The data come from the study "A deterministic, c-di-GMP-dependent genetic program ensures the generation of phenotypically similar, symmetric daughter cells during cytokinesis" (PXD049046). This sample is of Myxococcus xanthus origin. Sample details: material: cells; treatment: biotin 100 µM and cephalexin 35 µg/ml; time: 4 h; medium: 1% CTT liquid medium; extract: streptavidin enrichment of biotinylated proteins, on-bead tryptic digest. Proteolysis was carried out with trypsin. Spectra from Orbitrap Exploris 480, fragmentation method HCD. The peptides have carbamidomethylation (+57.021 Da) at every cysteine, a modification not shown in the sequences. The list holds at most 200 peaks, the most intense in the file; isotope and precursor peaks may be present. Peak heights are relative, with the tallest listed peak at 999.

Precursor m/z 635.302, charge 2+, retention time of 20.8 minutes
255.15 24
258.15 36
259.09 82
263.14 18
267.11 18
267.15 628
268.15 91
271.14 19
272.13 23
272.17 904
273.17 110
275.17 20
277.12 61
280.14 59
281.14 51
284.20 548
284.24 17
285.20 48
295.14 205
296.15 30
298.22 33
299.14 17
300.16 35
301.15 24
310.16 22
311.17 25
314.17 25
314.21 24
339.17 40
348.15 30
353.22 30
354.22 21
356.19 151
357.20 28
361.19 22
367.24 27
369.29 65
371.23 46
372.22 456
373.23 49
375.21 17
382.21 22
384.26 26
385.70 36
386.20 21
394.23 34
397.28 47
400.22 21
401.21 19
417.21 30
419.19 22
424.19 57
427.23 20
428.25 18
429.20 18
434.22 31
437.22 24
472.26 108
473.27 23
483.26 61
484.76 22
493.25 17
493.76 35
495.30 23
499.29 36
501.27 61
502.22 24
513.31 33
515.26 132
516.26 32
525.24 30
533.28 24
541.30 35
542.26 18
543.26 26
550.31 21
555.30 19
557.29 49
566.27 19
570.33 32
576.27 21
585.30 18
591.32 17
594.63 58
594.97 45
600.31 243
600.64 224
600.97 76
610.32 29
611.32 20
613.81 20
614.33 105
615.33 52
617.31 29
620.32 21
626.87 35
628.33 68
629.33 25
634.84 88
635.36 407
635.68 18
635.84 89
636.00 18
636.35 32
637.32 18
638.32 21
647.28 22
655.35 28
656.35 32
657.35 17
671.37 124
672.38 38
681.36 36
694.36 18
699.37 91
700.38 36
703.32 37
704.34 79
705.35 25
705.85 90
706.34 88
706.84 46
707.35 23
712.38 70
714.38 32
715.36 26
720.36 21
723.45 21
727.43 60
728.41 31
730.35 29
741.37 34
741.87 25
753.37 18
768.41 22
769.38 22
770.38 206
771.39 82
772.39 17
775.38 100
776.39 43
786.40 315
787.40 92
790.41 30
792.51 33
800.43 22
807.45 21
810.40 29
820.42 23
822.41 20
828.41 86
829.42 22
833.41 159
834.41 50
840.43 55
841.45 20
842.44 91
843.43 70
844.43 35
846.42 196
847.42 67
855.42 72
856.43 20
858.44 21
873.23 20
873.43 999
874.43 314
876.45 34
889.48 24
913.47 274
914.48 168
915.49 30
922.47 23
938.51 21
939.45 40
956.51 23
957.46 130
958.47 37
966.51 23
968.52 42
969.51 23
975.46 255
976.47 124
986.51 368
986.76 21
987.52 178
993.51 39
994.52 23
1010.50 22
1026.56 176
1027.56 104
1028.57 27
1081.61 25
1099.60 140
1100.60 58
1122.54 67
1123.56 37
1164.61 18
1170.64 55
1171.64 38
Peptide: FFEAAKLDAEE - 0.99
PTMs: none | Formula: C58H84N12O20 | Monoisotopic mass: 1268.5925 Da | Bond coverage: 9 of 10 | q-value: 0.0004 | Termini: one end was not made by the enzyme | Order not fixed by the main ion series: none
Assigned peaks: y6 = 704.34, y7 +A = 775.38, y8 +A = 846.42, y9 +E = 975.46, b2 +FF = 295.14, b3 +E = 424.19, b6 +AAK = 694.36, b7 +L = 807.45, b8 +D = 922.47, b9 +A = 993.51, b10 +E = 1122.54, y2-H2O = 259.09, y8-H2O = 828.41, y9-H2O = 957.46, b6-NH3²⁺ = 339.17, b7-NH3 = 790.41, a2 = 267.15, a2 isotope = 268.15, b2 isotope = 296.15, y6 isotope = 705.35, y7 isotope = 776.39, y8-H2O isotope = 829.42, y8 isotope = 847.42, y9-H2O isotope = 958.47, y9 isotope = 976.47, b9 isotope = 994.52